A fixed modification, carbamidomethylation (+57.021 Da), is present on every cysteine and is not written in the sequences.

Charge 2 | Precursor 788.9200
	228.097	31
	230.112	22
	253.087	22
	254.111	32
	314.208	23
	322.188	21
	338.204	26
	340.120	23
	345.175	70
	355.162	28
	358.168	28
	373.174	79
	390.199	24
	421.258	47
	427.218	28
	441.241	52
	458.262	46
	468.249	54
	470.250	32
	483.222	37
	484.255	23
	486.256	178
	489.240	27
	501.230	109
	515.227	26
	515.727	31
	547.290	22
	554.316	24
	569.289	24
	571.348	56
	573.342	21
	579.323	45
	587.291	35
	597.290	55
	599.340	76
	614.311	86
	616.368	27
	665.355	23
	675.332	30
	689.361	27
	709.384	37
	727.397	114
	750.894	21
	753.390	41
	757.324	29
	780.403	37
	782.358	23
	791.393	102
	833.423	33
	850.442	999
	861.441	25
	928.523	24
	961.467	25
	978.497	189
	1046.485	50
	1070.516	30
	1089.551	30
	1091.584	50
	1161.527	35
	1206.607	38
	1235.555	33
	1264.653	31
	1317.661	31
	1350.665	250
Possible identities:
#1 LISGDLQPSSGTVFR	99%
Monoisotopic mass: 1575.8257 Da
Error: -0.1 ppm
Explained intensity: 64%
Observed mass: 1575.825 Da
Order not shown by the fragments: G11-T12, F14-R15
Ion assignments: 314.21 -> b3 | 322.19 -> y2 | 345.18 -> internal-SGTV | 373.17 -> internal-ISGD | 421.26 -> y3 | 458.26 -> a5 | 468.25 -> b5-H2O | 486.26 -> b5 | 571.35 -> a6 | 579.32 -> y5 | 599.34 -> b6 | 709.38 -> b7-H2O | 727.40 -> b7 | 753.39 -> y7 | 780.40 -> p-NH3(2+) | 833.42 -> y8-NH3 | 850.44 -> y8 | 961.47 -> y9-NH3 | 978.50 -> y9 | 1091.58 -> y10 | 1206.61 -> y11 | 1350.67 -> y13

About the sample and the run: The sample originates from Arabidopsis thaliana. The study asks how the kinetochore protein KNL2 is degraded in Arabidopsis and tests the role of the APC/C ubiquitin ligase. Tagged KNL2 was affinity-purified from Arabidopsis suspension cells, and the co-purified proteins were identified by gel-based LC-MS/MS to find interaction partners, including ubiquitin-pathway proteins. Conditions of this sample: extract: IgG bead affinity purification, in-gel tryptic digest. Protein digestion was performed with trypsin. The mass spectrometer used for acquisition was maXis.